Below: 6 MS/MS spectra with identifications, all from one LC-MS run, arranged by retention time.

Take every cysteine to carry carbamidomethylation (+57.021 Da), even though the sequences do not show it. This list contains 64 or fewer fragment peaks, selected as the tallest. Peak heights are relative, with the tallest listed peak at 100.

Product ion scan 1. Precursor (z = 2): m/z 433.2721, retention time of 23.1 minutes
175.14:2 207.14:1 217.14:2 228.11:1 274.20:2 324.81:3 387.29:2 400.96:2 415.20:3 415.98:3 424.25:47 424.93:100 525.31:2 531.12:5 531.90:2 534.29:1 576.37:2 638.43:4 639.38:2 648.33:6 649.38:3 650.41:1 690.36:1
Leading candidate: QVIGHLAK (prob. 85%)
PTMs: none; Error: +13.3 ppm; Share of listed intensity explained: 33%
What each peak is:
638.43  y_6+
648.33  b_6+
324.81  b_6++
424.25  prec-H2O++
639.38  y_6+ iso1
649.38  b_6+ iso1

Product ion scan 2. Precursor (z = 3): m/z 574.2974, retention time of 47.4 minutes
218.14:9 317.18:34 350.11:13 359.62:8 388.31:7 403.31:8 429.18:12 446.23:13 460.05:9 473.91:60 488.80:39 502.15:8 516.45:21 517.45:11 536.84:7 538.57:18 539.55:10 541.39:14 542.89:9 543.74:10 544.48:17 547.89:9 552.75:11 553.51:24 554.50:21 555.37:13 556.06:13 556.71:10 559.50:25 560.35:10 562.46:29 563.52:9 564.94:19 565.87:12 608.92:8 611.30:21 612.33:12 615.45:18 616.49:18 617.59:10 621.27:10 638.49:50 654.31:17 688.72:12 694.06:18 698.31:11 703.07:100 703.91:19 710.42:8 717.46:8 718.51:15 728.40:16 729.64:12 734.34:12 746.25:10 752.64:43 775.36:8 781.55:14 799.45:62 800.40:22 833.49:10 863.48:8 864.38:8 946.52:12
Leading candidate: CGVELSEIDSSGAKLR (prob. 99%)
PTMs: only the fixed ones; Error: +14.1 ppm; Share of listed intensity explained: 40%
What each peak is:
544.48  y_5+
718.51  y_7+
833.49  y_8+
946.52  y_9+
473.91  y_9++
538.57  y_10++
638.49  y_12++
703.07  y_13++
752.64  y_14++
218.14  b_2+
317.18  b_3+
446.23  b_4+
559.50  b_5+
775.36  b_7+
717.46  b_14++
541.39  b_5-H2O+
536.84  b_10-H2O++
560.35  b_5+ iso1

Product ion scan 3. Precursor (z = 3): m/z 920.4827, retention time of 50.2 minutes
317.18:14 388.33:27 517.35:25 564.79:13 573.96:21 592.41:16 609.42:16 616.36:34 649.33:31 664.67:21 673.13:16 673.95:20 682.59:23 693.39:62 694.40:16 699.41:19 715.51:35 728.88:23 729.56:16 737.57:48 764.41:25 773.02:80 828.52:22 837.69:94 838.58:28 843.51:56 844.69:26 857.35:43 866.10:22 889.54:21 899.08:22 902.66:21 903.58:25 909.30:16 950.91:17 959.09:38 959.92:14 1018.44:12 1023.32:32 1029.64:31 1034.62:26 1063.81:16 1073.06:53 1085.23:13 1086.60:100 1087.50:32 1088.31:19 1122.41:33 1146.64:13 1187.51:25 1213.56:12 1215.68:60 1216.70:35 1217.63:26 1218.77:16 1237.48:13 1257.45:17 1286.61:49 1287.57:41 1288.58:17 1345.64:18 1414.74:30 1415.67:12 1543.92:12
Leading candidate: LRQGHTPVEQAQQAEGWQVVEAAAR (prob. 99%)
PTMs: none; Error: +13.2 ppm; Share of listed intensity explained: 66%
What each peak is:
317.18  y_3+
388.33  y_4+
517.35  y_5+
616.36  y_6+
715.51  y_7+
843.51  y_8+
1029.64  y_9+
1086.60  y_10+
1215.68  y_11+
1286.61  y_12+
1414.74  y_13+
592.41  b_5+
693.39  b_6+
889.54  b_8+
1018.44  b_9+
1146.64  b_10+
573.96  b_10++
609.42  b_11++
1345.64  b_12+
737.57  b_13++
773.02  b_14++
837.69  b_15++
866.10  b_16++
959.09  b_17++
1023.32  b_18++
682.59  b_18+++
1122.41  b_20++
828.52  b_15-H2O++
1063.81  b_19-H2O++
694.40  b_6+ iso1
844.69  y_8+ iso1
1087.50  y_10+ iso1
1216.70  y_11+ iso1
1287.57  y_12+ iso1
1415.67  y_13+ iso1

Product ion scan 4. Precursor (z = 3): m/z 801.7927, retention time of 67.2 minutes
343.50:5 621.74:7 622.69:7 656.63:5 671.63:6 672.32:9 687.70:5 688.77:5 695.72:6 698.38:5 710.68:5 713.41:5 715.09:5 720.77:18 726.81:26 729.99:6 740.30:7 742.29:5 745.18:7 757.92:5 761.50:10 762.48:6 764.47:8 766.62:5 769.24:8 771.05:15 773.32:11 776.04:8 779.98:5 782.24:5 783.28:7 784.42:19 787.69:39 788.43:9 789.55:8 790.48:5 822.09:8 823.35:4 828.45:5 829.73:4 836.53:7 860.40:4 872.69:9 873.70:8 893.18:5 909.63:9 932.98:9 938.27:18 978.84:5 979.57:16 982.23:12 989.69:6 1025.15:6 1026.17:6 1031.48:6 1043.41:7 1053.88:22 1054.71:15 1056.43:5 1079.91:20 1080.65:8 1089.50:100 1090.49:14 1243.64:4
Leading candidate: LLAGSSGYDVVVPSNPFLAKQIK (prob. 90%)
PTMs: none; Error: +14.7 ppm; Share of listed intensity explained: 31%
What each peak is:
671.63  y_12++
909.63  y_16++
938.27  y_17++
1025.15  y_19++
1053.88  y_20++
1089.50  y_21++
726.81  y_21+++
764.47  y_22+++
761.50  y_14-H2O++

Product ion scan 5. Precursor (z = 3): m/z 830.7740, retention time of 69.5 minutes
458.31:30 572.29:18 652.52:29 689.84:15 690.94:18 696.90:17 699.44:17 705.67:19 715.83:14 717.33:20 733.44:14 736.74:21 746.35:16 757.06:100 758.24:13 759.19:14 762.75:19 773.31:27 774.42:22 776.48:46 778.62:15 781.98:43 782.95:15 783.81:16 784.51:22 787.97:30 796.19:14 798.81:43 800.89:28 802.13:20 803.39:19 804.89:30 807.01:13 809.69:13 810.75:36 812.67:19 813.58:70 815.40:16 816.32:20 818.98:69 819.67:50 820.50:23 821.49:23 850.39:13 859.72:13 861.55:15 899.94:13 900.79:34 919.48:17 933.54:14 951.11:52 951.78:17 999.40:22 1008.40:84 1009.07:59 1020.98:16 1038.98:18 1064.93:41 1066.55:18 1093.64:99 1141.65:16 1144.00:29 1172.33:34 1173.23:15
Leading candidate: FGTGLNTEAILVEDDRLGEAIEK (prob. 99%)
PTMs: none; Error: +14.1 ppm; Share of listed intensity explained: 21%
What each peak is:
900.79  y_16++
951.11  y_17++
1008.40  y_18++
1064.93  y_19++
1172.33  y_22++
781.98  y_22+++
951.78  b_18++
803.39  b_8-NH3+
458.31  y_8++ or b_5-H2O+
572.29  b_6-H2O+ or y_5-NH3+

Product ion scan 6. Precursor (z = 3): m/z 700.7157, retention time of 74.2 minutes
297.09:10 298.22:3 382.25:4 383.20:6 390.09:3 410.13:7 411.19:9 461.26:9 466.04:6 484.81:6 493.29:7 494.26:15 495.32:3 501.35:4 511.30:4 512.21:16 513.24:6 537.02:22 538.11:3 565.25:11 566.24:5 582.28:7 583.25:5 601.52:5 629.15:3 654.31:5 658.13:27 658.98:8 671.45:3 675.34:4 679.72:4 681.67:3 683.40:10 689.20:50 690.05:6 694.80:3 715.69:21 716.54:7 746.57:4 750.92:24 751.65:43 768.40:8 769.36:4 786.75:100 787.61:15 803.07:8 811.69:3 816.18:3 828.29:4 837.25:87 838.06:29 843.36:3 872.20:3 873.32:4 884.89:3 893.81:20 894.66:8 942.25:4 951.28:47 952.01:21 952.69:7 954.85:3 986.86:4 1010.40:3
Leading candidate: QADLTAADLEAAVRTIAGSAR (prob. 99%)
PTMs: none; Error: +13.4 ppm; Share of listed intensity explained: 55%
What each peak is:
390.09  y_4+
461.26  y_5+
675.34  y_7+
537.02  y_11++
601.52  y_12++
715.69  y_14++
750.92  y_15++
786.75  y_16++
837.25  y_17++
893.81  y_18++
951.28  y_19++
671.45  b_7+
297.09  b_3-H2O+
411.19  b_4-NH3+
512.21  b_5-NH3+
582.28  b_6-H2O+
654.31  b_7-NH3+
768.40  b_8-H2O+
658.13  y_13++ or y_20+++
513.24  b_5-NH3+ iso1

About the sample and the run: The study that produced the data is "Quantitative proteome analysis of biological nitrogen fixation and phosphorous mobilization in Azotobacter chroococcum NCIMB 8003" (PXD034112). Experimental condition: organism: Azotobacter chroococcum; strain: NCIMB 8003; material: cells. The digesting enzyme was trypsin. Acquisition: CID on Orbitrap Fusion. MS2 resolution: low (0.5 m/z tolerance).